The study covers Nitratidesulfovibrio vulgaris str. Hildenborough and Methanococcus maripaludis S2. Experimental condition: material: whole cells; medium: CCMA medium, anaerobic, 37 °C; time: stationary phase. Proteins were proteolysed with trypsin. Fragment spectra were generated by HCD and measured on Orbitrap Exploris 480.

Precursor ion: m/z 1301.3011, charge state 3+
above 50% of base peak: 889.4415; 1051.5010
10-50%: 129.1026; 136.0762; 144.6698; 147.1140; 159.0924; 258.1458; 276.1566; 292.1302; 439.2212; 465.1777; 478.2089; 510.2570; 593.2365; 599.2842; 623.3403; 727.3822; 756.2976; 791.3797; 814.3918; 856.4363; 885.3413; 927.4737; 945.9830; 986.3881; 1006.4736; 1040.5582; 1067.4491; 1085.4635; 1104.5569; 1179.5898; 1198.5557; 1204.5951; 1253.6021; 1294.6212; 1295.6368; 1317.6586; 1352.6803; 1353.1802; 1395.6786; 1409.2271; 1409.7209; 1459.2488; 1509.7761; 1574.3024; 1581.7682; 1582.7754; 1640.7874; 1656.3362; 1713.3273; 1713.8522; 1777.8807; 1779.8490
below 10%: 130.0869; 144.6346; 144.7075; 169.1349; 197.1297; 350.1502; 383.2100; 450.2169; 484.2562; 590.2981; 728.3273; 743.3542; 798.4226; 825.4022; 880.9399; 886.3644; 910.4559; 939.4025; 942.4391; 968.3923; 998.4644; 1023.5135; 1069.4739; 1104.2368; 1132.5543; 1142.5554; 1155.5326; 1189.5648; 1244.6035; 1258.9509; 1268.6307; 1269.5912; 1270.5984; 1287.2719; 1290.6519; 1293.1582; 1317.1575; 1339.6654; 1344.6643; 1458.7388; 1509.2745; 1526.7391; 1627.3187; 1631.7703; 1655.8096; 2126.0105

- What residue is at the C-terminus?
  Lysine, symbol K.

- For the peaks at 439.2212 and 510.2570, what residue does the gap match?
  Difference 71.0358, in line with alanine (A) (residue mass 71.0371).

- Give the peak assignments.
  {"129.1026": "y1-H2O+", "130.0869": "y1-NH3+", "136.0762": "imm(Y)", "147.1140": "y1+", "159.0924": "imm(W)", "169.1349": "internal-PV-CO", "197.1297": "internal-PV", "258.1458": "y2-H2O+", "276.1566": "y2+", "292.1302": "b3+", "350.1502": "internal-YW", "383.2100": "internal-PVW", "439.2212": "y3+", "450.2169": "a4+", "465.1777": "internal-YWD", "478.2089": "b4+", "484.2562": "internal-PVWT", "510.2570": "y4+", "590.2981": "y10++", "593.2365": "b5+", "599.2842": "internal-PVWTD", "623.3403": "y5+", "727.3822": "internal-PVWTDK", "756.2976": "b6+", "791.3797": "y13++", "825.4022": "y7+", "880.9399": "y15-NH3++", "885.3413": "b7+", "889.4415": "y15++", "945.9830": "y16++", "968.3923": "b8-H2O+", "986.3881": "b8+", "1006.4736": "b17++", "1051.5010": "y9+", "1067.4491": "b9-H2O+", "1085.4635": "b9+", "1179.5898": "y10+", "1198.5557": "b10+", "1244.6035": "y21-NH3++", "1269.5912": "b11+", "1270.5984": "b11+ 13C", "1294.6212": "y11+", "1295.6368": "prec-NH3+++", "1317.1575": "y22++", "1317.6586": "y22++ 13C", "1352.6803": "y23++", "1353.1802": "y23++ 13C", "1395.6786": "y12+", "1409.2271": "y24++", "1409.7209": "y24++ 13C", "1458.7388": "y25++", "1459.2488": "y25++ 13C", "1509.2745": "y26++", "1509.7761": "y26++ 13C", "1581.7682": "y13+", "1582.7754": "b27++", "1631.7703": "b28-NH3++", "1777.8807": "y15+"}

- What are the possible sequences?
  GAYWDYETVIAKQNGWEIPVWTDKPESDIAYEK, probability 0.99

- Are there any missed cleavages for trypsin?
  1 left uncut: after K12.

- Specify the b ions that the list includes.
  b3, b4, b5, b6, b7, b8, b9, b10, b11, b17 and b27.